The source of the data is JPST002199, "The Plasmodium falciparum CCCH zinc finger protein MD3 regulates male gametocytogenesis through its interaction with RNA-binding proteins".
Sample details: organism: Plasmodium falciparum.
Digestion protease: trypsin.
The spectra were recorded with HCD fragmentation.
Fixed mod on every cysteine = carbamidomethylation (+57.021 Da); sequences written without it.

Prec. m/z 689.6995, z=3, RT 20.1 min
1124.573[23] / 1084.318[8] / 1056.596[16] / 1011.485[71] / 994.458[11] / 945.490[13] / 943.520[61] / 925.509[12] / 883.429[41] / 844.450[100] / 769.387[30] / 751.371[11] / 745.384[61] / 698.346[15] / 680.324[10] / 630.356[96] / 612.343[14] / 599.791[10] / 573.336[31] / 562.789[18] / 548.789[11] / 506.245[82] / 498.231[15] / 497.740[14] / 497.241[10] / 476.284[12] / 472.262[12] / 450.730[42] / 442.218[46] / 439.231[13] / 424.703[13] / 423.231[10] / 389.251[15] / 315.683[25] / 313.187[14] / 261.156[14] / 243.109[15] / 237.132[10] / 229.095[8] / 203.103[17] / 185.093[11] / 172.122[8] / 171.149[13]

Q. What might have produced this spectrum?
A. TTVHASTANQLVVDGPSKGGK
Confidence in the match: confident

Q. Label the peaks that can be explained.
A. 185.09 (b2-18), 203.10 (b2), 243.11 (NQ internal), 261.16 (y3), 313.19 (PSK internal), 315.68 (y7^2), 389.25 (y4), 439.23 (b4), 442.22 (b9^2), 472.26 (y10^2), 476.28 (y5), 497.24 (b10-18^2), 506.25 (b10^2), 562.79 (b11^2), 573.34 (y6), 612.34 (y7-18), 630.36 (y7), 698.35 (b7), 745.38 (y8), 751.37 (b8-18), 769.39 (b8), 844.45 (y9), 883.43 (b9), 925.51 (y10-18), 943.52 (y10), 994.46 (b10-17), 1011.49 (b10), 1056.60 (y11), 1124.57 (b11)

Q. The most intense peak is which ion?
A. The annotation at m/z 844.450 is y9, which stands for the last 9 residues (VDGPSKGGK), charge 1+.

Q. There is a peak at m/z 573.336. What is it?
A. You are looking at y6 at m/z 573.336, which corresponds to the last 6 residues (PSKGGK), charge 1+.

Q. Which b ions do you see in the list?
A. b2, b4, b7, b8, b9, b10 and b11.

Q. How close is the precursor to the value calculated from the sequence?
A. The calculated m/z comes out at 689.6992, for an error of +0.5 ppm.